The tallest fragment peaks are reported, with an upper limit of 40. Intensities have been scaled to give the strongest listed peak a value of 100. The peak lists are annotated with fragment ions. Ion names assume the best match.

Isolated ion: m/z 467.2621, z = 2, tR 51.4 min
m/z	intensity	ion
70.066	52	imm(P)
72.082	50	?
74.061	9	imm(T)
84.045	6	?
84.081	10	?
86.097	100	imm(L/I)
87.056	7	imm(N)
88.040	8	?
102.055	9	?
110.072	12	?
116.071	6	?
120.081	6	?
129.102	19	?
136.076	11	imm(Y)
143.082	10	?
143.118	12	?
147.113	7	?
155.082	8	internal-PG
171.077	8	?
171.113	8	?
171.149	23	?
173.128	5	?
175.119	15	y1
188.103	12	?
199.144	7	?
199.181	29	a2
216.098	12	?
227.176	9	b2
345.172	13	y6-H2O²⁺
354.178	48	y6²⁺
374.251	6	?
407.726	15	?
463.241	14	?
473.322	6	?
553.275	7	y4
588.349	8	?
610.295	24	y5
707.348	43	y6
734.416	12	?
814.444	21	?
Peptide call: ILPGTYNR (98%)
Theoretical neutral mass: 932.5080 Da
Precursor error: +1.8 ppm
Share of listed intensity explained: 55%
Backbone bonds with an ion: 4 of 7
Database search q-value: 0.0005
Precursor neutral mass: 932.510 Da

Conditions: Taxonomy: Arabidopsis thaliana. Sample conditions: material: seedlings; time: 8 days growth, 6 h biotin labelling; medium: liquid medium; extract: streptavidin-purified biotinylated proteins, on-bead trypsin digest. The proteins were cleaved with trypsin. For these measurements the instrument was Q Exactive Plus.